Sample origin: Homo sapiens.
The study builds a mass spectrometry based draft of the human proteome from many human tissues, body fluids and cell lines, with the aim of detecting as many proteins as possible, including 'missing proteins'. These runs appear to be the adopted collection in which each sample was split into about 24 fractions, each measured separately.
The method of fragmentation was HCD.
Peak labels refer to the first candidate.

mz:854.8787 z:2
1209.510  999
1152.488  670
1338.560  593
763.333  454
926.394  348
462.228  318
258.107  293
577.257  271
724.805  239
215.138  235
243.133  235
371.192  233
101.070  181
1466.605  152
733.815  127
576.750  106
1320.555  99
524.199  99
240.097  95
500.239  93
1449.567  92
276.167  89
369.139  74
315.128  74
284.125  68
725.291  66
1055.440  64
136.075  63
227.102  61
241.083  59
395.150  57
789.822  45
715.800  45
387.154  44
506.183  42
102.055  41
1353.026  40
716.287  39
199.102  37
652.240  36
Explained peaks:
- y2+ +TR, 276.167
- y4+ +GE, 462.228
- y5+ +D, 577.257
- y6+ +W, 763.333
- y7+ +Y, 926.394
- y8+ +E, 1055.440
- y9+ +P, 1152.488
- y9++, 576.750
- y10+ +G, 1209.510
- y11+ +E, 1338.560
- y12+ +Q, 1466.605
- y12++, 733.815
- b2+ +IE, 243.133
- b3+ +Q, 371.192
- b4+ +E, 500.239
- y11-H2O+, 1320.555
- y12-NH3+, 1449.567
- y12-H2O++, 724.805
- y12-NH3++, 725.291
- y13-NH3++, 789.822
- a2+, 215.138
- int(PE), 227.102
- int(EQ-H2O), 240.097
- int(EQ), 258.107
- int(EGP), 284.125
- int(QEG), 315.128
- imm(Q), 101.070
- imm(E), 102.055
- imm(Y), 136.075
Call: IEQEGPEYWDGETR
Probability correct: 0.99
Modifications: none | Theoretical neutral mass: 1707.7376 Da | Error: +3.0 ppm | Share of listed intensity explained: 92% | Bonds covered: 10 of 13 | Precursor neutral mass: 1707.743 Da | Residues the ladder does not order: I1-E2, G11-E12, T13-R14